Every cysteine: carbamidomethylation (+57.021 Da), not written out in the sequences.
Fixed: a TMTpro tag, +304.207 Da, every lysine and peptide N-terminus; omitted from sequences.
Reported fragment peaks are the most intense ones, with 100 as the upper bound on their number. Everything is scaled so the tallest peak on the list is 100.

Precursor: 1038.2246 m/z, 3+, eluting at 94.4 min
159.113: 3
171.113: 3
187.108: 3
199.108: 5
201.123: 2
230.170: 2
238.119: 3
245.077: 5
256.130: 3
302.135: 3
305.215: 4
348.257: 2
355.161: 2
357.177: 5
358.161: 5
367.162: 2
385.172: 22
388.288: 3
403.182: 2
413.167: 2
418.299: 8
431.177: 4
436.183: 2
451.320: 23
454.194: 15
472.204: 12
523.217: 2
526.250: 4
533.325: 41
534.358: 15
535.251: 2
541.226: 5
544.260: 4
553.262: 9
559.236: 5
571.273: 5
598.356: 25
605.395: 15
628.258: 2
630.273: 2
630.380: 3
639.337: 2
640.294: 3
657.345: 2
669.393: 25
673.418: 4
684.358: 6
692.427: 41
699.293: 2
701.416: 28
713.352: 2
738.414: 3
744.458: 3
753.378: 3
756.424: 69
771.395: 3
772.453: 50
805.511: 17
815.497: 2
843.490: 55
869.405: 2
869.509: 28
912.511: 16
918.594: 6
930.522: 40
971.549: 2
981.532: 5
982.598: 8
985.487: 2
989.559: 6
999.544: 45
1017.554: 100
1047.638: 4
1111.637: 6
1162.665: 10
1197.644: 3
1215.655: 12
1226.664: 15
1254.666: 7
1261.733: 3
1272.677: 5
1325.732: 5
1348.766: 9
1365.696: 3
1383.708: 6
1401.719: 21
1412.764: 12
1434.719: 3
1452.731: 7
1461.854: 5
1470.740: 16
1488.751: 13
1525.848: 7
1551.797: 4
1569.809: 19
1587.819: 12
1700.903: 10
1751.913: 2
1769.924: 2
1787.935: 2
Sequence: LDPAAASSPTGESVISVDELISAM[+15.9949]K [very high]
Modified residues: oxidation on M24
Elemental formula: C122[13C]14H228N28[15N]4O47S
Mass error: +0.4 ppm
Matched intensity: 89%
Species: Rattus norvegicus
Observed mass: 3111.652 Da
Peaks accounted for:
m/z 159.113: SV-CO internal
m/z 171.113: PT-CO internal
m/z 187.108: SV internal
m/z 199.108: PT internal
m/z 201.123: IS internal
m/z 238.119: PTG-H2O internal
m/z 245.077: DE internal
m/z 256.130: PTG internal
m/z 302.135: SVD internal
m/z 305.215: tag ion
m/z 355.161: DPAA internal
m/z 358.161: DEL internal
m/z 385.172: PTGE internal
m/z 418.299: b1
m/z 431.177: SVDE internal
m/z 451.320: y1
m/z 472.204: PTGES internal
m/z 533.325: b2
m/z 534.358: y2-CH4SO
m/z 571.273: PTGESV internal
m/z 598.356: y2
m/z 605.395: y3-CH4SO
m/z 630.380: b3
m/z 669.393: y3
m/z 673.418: a4
m/z 692.427: y4-CH4SO
m/z 701.416: b4
m/z 738.414: y4-H2O
m/z 744.458: a5
m/z 756.424: y4
m/z 772.453: b5
m/z 805.511: y5-CH4SO
m/z 815.497: a6
m/z 843.490: b6
m/z 869.509: y5
m/z 912.511: b7-H2O
m/z 918.594: y6-CH4SO
m/z 930.522: b7
m/z 982.598: y6
m/z 989.559: a8
m/z 999.544: b8-H2O
m/z 1017.554: b8
m/z 1047.638: y7-CH4SO
m/z 1111.637: y7
m/z 1162.665: y8-CH4SO
m/z 1197.644: b10-H2O
m/z 1215.655: b10
m/z 1226.664: y8
m/z 1254.666: b11-H2O
m/z 1261.733: y9-CH4SO
m/z 1272.677: b11
m/z 1325.732: y9
m/z 1348.766: y10-CH4SO
m/z 1383.708: b12-H2O
m/z 1401.719: b12
m/z 1412.764: y10
m/z 1461.854: y11-CH4SO
m/z 1470.740: b13-H2O
m/z 1488.751: b13
m/z 1525.848: y11
m/z 1569.809: b14-H2O
m/z 1587.819: b14
m/z 1700.903: b15
m/z 1769.924: b16-H2O
m/z 1787.935: b16

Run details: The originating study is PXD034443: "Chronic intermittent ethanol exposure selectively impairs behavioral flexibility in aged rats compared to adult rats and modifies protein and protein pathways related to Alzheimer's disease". organism=Rattus norvegicus. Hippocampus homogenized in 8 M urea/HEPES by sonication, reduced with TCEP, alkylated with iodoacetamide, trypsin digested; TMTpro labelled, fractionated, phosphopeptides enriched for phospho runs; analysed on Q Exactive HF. Sample details: material: hippocampus; time: aged (70 weeks old at start); tmt mix: ethanol gavage and water gavage rats; fraction: 3. The proteins had been digested by trypsin. Instrument | Q Exactive HF.